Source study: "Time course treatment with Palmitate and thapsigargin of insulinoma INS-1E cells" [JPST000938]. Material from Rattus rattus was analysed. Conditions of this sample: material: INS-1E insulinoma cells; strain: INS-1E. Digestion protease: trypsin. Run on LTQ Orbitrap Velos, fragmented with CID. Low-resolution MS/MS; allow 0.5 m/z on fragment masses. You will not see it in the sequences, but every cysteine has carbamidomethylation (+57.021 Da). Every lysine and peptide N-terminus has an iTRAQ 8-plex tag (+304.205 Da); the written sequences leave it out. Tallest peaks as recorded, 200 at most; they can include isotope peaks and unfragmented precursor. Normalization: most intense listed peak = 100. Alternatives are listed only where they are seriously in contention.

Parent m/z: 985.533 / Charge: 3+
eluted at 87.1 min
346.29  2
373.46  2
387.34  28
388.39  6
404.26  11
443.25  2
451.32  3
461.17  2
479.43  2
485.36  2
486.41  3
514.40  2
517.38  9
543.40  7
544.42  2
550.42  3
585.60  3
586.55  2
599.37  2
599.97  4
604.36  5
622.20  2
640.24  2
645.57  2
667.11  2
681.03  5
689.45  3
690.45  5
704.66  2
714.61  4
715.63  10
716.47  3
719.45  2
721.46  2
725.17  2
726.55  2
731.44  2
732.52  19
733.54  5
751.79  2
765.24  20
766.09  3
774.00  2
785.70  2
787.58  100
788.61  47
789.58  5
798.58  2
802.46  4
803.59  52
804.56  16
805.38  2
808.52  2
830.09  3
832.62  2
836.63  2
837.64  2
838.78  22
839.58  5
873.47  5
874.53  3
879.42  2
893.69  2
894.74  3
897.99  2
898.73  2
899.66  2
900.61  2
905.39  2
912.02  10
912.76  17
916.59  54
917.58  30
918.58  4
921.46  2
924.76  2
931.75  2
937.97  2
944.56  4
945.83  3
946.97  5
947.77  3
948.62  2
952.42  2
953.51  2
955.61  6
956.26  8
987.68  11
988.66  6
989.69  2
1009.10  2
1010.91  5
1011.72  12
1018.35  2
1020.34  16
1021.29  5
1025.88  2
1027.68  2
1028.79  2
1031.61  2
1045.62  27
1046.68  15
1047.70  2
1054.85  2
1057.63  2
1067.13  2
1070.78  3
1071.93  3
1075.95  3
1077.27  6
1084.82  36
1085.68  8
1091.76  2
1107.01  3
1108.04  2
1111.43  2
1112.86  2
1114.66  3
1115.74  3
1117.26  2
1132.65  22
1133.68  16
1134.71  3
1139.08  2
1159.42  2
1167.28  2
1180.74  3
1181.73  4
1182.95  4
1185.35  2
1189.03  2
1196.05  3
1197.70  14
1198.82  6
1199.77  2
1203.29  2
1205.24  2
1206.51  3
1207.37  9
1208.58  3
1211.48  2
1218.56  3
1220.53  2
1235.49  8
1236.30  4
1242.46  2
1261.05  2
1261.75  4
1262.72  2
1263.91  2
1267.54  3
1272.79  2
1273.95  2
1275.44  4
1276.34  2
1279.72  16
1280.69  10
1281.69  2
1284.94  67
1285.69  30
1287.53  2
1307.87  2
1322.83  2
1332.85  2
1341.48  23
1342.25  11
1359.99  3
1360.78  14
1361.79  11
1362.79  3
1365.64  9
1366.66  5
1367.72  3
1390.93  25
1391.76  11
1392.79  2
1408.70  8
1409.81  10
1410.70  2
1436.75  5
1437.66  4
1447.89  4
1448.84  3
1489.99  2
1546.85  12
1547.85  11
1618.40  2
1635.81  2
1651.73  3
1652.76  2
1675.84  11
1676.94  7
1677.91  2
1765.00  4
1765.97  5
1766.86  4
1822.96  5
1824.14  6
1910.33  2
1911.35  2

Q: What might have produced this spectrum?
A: VLSQAPSPLYSVEFSEEPFGVIVR [confident]

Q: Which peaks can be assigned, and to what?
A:
y(3): 387.34
y(3) isotope: 388.39
b(1): 404.26
y(4): 486.41
b(2): 517.38
y(5): 543.40
y(5) isotope: 544.42
b(3): 604.36
y(6): 690.45
b(4): 732.52
b(4) isotope: 733.54
b(12)-H2O++: 765.24
b(12)++: 774.00
y(7): 787.58
y(7) isotope: 788.61
b(5): 803.59
b(5) isotope: 804.56
b(13)++: 838.78
b(14)++: 912.02
y(8): 916.59
y(8) isotope: 917.58
b(15)++: 955.61
b(7): 987.68
b(7) isotope: 988.66
b(16)++: 1020.34
y(9): 1045.62
y(9) isotope: 1046.68
b(17)++ or b(8): 1084.82
y(10)-H2O: 1114.66
y(10): 1132.65
y(10) isotope: 1133.68
b(9)-NH3: 1180.74
b(9) or b(19)-H2O++: 1197.70
b(20)++: 1235.49
y(11)-H2O: 1261.75
y(11)-H2O isotope: 1262.72
y(11): 1279.72
y(11) isotope: 1280.69
b(21)++: 1284.94
b(22)++: 1341.48
b(10): 1360.78
b(10) isotope: 1361.79
b(23)++: 1390.93
y(12): 1408.70
b(11): 1447.89
b(11) isotope: 1448.84
b(12): 1546.85
b(12) isotope: 1547.85
b(13): 1675.84
b(13) isotope: 1676.94
b(14): 1822.96
b(14) isotope: 1824.14